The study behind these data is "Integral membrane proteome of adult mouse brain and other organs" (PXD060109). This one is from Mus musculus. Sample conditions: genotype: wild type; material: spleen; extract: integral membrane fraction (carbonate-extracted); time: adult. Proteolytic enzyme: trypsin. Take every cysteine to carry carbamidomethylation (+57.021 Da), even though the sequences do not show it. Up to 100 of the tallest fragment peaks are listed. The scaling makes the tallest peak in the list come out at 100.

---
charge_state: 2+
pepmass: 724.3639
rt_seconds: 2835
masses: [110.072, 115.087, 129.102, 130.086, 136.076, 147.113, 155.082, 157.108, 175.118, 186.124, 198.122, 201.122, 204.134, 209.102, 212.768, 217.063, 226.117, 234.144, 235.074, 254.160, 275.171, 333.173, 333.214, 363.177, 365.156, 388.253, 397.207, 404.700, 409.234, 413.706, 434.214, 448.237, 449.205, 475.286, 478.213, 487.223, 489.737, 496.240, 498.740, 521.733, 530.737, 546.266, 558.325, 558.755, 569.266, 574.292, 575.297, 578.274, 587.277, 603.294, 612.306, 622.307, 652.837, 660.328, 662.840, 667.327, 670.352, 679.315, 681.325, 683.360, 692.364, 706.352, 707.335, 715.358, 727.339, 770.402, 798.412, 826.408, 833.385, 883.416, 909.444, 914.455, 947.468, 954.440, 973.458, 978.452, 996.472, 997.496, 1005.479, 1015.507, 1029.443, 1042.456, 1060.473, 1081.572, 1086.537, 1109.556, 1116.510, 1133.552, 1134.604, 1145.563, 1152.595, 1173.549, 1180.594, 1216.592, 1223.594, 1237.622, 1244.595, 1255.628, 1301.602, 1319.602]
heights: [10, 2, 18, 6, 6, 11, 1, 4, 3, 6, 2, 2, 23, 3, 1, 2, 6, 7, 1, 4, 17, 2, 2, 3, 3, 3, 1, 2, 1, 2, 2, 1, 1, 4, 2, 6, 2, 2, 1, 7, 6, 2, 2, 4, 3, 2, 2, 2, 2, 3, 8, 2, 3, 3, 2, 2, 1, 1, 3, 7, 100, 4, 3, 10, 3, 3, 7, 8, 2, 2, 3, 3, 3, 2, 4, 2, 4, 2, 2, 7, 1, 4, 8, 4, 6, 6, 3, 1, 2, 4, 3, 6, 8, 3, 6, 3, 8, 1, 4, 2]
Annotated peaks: 147.113: y1 +K, 204.134: y2 +G, 275.171: y3 +A, 388.253: y4 +L, 475.286: y5 +S, 254.160: b2 +RP, 569.266: b5 +GEE, 727.339: b7 +GT, 826.408: b8 +V, 413.706: b8++, 487.223: b9++ +M[Oxidation], 1060.473: b10 +S, 530.737: b10++, 1173.549: b11 +L, 587.277: b11++, 1244.595: b12 +A, 1301.602: b13 +G, 129.102: y1-H2O, 130.086: y1-NH3, 186.124: y2-H2O, 558.325: y6-CH4SO, 496.240: y10-NH3++, 404.700: b8-H2O++, 909.444: b9-CH4SO, 478.213: b9-H2O++, 996.472: b10-CH4SO, 1042.456: b10-H2O, 521.733: b10-H2O++, 1109.556: b11-CH4SO, 578.274: b11-H2O++, 1180.594: b12-CH4SO, 1237.622: b13-CH4SO, 798.412: a8, 1145.563: a11, 1216.592: a12, 692.364: parent-CH4SO++, 715.358: parent-H2O++
Matches:
- RPGEEGTVM[Oxidation]SLAGK [99%]
Mods: oxidation on M9
Share of listed intensity explained: 63%
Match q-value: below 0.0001
Protein match: Mitochondrial import receptor subunit TOM40 homolog (Tomm40, Q9QYA2)
Location: 240-253
Measured neutral mass: 1446.713 Da